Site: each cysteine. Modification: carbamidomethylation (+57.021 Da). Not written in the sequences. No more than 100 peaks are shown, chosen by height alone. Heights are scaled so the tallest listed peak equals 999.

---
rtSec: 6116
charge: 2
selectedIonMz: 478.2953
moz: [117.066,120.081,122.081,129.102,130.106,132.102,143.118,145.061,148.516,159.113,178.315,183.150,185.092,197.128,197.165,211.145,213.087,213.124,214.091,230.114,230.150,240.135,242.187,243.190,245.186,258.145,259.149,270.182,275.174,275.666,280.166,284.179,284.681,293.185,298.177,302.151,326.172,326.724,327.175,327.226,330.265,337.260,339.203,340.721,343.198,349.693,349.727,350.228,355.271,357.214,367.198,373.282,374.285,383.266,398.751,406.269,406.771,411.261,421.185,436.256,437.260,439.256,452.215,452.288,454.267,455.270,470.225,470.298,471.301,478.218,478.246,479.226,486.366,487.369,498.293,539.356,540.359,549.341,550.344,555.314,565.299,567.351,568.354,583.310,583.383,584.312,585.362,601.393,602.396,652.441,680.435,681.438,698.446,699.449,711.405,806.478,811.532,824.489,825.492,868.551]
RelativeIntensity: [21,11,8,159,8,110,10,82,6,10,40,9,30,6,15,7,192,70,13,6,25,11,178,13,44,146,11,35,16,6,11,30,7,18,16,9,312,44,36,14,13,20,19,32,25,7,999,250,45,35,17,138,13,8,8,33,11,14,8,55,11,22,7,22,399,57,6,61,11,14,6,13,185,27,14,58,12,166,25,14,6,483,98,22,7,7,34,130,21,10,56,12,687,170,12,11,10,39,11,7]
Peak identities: 132.102 y1 +L, 245.186 y2 +L, 373.282 y3 +K, 486.366 y4 +L, 601.393 y5 +D, 698.446 y6 +P, 349.727 y6++, 811.532 y7 +L, 406.269 y7++, 868.551 y8 +G, 145.061 b2 +SG, 258.145 b3 +L, 470.225 b5 +PD, 583.310 b6 +L, 711.405 b7 +K, 824.489 b8 +L, 355.271 y3-H2O, 583.383 y5-H2O, 680.435 y6-H2O, 340.721 y6-H2O++, 240.135 b3-H2O, 452.215 b5-H2O, 565.299 b6-H2O, 806.478 b8-H2O, 117.066 a2, 230.150 a3, 555.314 a6, 183.150 internal-LP-CO, 185.092 internal-PD-CO, 211.145 internal-LP, 213.087 internal-PD, 242.187 internal-LK, 326.172 internal-LPD, 357.214 internal-DLK, 439.256 internal-LPDL, 454.267 internal-PDLK, 470.298 internal-DLKL, 567.351 internal-PDLKL, 214.091 internal-PD M+1, 243.190 internal-LK M+1, 259.149 b3 M+1, 327.175 internal-LPD M+1, 350.228 y6++ M+1, 374.285 y3 M+1, 406.771 y7++ M+1, 455.270 internal-PDLK M+1, 471.301 internal-DLKL M+1, 487.369 y4 M+1, 568.354 internal-PDLKL M+1, 584.312 b6 M+1, 602.396 y5 M+1, 681.438 y6-H2O M+1, 699.449 y6 M+1, 825.492 b8 M+1
Interpretation: SGLPDLKLL
P(correct): 0.99
PTMs: none
Chemical formula: C44H78N10O13
Matched intensity: 83%
Bonds covered: 8 of 8
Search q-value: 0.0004
Source protein: Biglycan (BGN, P21810)
Precursor neutral mass: 954.576 Da

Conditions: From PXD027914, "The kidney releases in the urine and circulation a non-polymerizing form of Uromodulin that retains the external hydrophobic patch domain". The specimen is from Homo sapiens. Recorded for this sample: method: Orbitrap Fusion Lumos, chymotrypsin digest, EThcD. The digestion used chymotrypsin. Fragmentation | HCD.